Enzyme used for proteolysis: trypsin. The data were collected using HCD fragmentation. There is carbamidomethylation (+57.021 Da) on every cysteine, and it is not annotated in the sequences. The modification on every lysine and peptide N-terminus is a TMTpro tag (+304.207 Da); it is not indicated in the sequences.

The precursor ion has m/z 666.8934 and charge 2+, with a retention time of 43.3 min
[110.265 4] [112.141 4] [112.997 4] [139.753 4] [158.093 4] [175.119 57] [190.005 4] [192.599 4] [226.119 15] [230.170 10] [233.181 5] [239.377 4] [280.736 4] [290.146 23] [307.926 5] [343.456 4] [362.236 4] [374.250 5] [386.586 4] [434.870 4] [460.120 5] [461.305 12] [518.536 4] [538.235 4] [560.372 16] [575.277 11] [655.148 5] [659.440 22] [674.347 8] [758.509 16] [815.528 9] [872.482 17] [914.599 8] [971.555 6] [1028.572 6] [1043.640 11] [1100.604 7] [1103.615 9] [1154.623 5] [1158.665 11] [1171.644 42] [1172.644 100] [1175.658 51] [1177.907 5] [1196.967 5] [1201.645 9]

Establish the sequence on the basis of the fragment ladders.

Precursor record: m/z 666.8934 | charge 2+ | neutral mass 1331.772 Da.

y series (read from the C-terminus; start 19.018, water plus a proton):
y1 175.119: +156.101 = R
y2 290.146: +115.027 = D
y? 575.277: +285.131 = possibly E + R, or V + W
y? 674.347: +99.070 = V
y? 872.482: +198.135 = a gap consistent with V + V
y? 971.555: +99.073 = V
From: last y ion; to: whole peptide (MH+); difference: 361.22 = G with the terminal +304.21

The b ladder begins at 1.007 (a proton) and is read from the N-terminus:
b1 362.236: +361.229 = G with the terminal +304.21
b2 461.305: +99.069 = V
b3 560.372: +99.067 = V
b4 659.440: +99.068 = V
b5 758.509: +99.069 = V
b6 815.528: +57.019 = G
b7 914.599: +99.071 = V
b8 1043.640: +129.041 = E
b9 1158.665: +115.025 = D
Step from the last b ion to MH+ less water: 156.10 = R

The peptide comes out as GVVVVGVEDR, calculated mass 1331.773 Da.

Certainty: 99%
Assignments:
y1 175.119
y2 290.146
y5 575.277
y6 674.347
y8 872.482
y9 971.555
b1 362.236
b2 461.305
b3 560.372
b4 659.440
b5 758.509
b6 815.528
b7 914.599
b8 1043.640
b9 1158.665
y1-NH3 158.093